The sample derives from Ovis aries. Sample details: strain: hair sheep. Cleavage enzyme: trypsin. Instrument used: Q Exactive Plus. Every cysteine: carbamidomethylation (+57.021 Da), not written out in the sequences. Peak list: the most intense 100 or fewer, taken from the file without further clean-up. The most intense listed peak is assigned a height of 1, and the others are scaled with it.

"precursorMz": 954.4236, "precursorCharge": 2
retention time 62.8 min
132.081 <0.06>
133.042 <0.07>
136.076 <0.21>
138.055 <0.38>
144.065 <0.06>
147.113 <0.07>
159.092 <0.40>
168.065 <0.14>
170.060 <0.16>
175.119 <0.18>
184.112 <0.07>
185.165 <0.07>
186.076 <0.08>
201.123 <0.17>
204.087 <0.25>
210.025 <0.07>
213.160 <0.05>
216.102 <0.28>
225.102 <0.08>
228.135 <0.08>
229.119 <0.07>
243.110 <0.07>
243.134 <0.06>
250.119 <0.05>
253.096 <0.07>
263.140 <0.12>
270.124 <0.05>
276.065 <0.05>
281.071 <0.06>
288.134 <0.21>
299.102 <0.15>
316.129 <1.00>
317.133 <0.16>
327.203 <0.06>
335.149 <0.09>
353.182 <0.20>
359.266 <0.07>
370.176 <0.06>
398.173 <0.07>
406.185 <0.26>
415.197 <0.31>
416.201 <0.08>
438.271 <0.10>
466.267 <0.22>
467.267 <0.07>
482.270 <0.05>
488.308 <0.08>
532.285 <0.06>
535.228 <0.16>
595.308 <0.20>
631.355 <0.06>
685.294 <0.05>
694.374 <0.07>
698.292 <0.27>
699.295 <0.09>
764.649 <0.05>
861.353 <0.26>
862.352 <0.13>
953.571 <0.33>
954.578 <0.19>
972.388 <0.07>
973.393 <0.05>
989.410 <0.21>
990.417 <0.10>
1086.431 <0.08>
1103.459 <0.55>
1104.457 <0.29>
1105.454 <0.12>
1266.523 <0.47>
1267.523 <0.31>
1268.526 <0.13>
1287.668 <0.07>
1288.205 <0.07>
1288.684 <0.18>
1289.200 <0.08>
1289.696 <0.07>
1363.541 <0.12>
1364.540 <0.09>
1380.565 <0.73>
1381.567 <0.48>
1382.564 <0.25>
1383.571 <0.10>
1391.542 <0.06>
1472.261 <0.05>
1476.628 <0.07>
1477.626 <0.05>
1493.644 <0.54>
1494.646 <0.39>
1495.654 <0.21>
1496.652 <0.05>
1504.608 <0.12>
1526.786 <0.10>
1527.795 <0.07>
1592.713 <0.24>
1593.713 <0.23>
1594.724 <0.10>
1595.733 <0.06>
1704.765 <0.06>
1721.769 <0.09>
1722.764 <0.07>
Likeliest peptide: WEVLNYNQYYEACR (99%)
Theoretical neutral mass: 1906.8308 Da
Share of listed intensity explained: 67%
Stretches of unproven order: none
Matched peaks: immonium C(cam) at 133.042; immonium Y at 136.076; immonium W at 159.092; y1 at 175.119; internal VL-CO at 185.165; internal EV-CO at 201.123; internal VL at 213.160; internal LN at 228.135; internal EV at 229.119; internal NQ at 243.110; a2 at 288.134; b2 at 316.129; b2 isotope at 317.133; internal VLN at 327.203; y2 at 335.149; y3 at 406.185; b3 at 415.197; b3 isotope at 416.201; y4 at 535.228; y5 at 698.292; y5 isotope at 699.295; y6 at 861.353; y6 isotope at 862.352; y7-NH3 at 972.388; y7-NH3 isotope at 973.393; y7 at 989.410; y7 isotope at 990.417; y8-NH3 at 1086.431; y8 at 1103.459; y8 isotope at 1104.457; y8 2nd isotope at 1105.454; y9 at 1266.523; y9 isotope at 1267.523; y9 2nd isotope at 1268.526; y10-NH3 at 1363.541; y10-NH3 isotope at 1364.540; y10 at 1380.565; y10 isotope at 1381.567; y10 2nd isotope at 1382.564; y10 3rd isotope at 1383.571; y11-NH3 at 1476.628; y11-NH3 isotope at 1477.626; y11 at 1493.644; y11 isotope at 1494.646; y11 2nd isotope at 1495.654; y11 3rd isotope at 1496.652; y12 at 1592.713; y12 isotope at 1593.713; y12 2nd isotope at 1594.724; y12 3rd isotope at 1595.733; y13 at 1721.769; y13 isotope at 1722.764